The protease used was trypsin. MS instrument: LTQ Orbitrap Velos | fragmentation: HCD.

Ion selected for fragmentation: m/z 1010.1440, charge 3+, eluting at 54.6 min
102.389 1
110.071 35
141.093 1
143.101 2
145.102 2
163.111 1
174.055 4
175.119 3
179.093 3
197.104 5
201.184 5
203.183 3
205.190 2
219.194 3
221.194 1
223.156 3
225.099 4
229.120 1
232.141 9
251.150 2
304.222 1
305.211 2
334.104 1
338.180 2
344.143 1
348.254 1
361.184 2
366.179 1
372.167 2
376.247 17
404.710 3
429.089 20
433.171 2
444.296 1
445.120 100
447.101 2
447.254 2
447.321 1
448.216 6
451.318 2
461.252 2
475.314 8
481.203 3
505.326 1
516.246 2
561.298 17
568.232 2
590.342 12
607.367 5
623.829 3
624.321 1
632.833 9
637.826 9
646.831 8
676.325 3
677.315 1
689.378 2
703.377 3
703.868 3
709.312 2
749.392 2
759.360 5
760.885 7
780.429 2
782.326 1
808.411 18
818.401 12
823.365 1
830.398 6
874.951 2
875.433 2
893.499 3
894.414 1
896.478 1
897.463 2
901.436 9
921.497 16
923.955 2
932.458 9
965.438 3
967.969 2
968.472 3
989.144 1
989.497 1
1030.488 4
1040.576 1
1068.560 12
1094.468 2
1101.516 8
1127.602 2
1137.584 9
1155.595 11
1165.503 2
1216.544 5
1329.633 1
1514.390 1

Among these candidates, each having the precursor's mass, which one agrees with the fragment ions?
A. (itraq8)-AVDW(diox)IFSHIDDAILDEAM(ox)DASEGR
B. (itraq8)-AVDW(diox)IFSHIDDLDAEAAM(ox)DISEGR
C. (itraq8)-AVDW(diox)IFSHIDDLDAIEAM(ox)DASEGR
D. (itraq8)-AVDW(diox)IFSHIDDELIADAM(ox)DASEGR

The answer is B, (itraq8)-AVDW(diox)IFSHIDDLDAEAAM(ox)DISEGR. b and y ion matches: 15 for A, 25 for B, 20 for C and 15 for D.

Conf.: fairly confident, 90%
What each peak is:
175.119 → y1
232.141 → y2
361.184 → y3
448.216 → y4
561.298 → y5
676.325 → y6
823.365 → y7
894.414 → y8
965.438 → y9
1094.468 → y10
1165.503 → y11
376.247 → b1
475.314 → b2
590.342 → b3
808.411 → b4
921.497 → b5
1068.560 → b6
1155.595 → b7
646.831 → b8 2+
703.377 → b9 2+
760.885 → b10 2+
818.401 → b11 2+
874.951 → b12 2+
932.458 → b13 2+
967.969 → b14 2+
759.360 → y7-CH4SO
830.398 → y8-CH4SO
901.436 → y9-CH4SO
1030.488 → y10-CH4SO
1101.516 → y11-CH4SO
1216.544 → y12-CH4SO
1329.633 → y13-CH4SO
1137.584 → b7-H2O
637.826 → b8-H2O 2+
348.254 → a1
447.321 → a2
780.429 → a4
893.499 → a5
1040.576 → a6
1127.602 → a7
197.104 → int(SH-CO)
223.156 → int(HI-CO)
225.099 → int(SH)
229.120 → int(ID)
251.150 → int(HI)
334.104 → int(DW(diox))
338.180 → int(SHI)
344.143 → int(IDD)
366.179 → int(HID)
372.167 → int(FSH)
433.171 → int(VDW(diox))
481.203 → int(HIDD)
110.071 → H immonium
305.211 → intact tag
703.868 → b9 2+ 13C
968.472 → b14 2+ 13C